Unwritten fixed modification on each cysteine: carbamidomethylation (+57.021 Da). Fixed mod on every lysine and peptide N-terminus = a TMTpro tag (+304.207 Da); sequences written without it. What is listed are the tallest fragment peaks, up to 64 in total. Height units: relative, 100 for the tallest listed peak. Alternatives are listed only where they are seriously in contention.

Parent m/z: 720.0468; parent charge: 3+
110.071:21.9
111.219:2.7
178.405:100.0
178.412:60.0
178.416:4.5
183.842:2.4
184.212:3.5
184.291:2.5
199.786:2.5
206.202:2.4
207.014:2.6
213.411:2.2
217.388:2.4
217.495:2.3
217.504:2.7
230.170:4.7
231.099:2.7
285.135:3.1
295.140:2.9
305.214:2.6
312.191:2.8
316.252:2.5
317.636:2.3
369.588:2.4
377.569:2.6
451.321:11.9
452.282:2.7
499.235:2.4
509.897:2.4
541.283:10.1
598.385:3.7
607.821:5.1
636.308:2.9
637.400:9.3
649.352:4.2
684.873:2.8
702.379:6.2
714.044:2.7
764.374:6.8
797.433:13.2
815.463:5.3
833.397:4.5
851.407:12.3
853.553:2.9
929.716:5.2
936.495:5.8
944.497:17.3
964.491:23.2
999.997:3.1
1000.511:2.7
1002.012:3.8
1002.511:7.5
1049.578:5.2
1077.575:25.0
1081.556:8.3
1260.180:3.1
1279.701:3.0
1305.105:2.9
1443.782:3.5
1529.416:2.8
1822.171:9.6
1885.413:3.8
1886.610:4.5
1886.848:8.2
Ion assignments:
110.071: immonium H
305.214: tag ion
451.321: y1
541.283: y5++
607.821: b8++
637.400: y2
649.352: b3
714.044: prec-H2O+++
764.374: b4
797.433: y3
833.397: b5-H2O
851.407: b5
936.495: a6
944.497: y4
964.491: b6
1049.578: a7
1077.575: b7
1081.556: y5
Peptide: QTDDSLIHFCWK, firm, 99%
Chemical formula: C85[13C]14H150N20[15N]4O27S
Calculated mass: 2157.1174 Da
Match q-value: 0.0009
Species: Homo sapiens
Precursor neutral mass: 2157.119 Da
Specificity: one end was not made by the enzyme

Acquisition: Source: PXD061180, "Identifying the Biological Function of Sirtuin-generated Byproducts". Species sampled: Homo sapiens. Sample details: strain: HCT116; material: cell lysate; extract: soluble fraction after 48-58 °C heat gradient; multiplexed treatments: water control, O-acetyl-ADP-ribose, ADP-ribose, nicotinamide, NAD, AMP (1 mM each). Enzyme: trypsin. Recorded with HCD fragmentation (instrument: Orbitrap Fusion Lumos).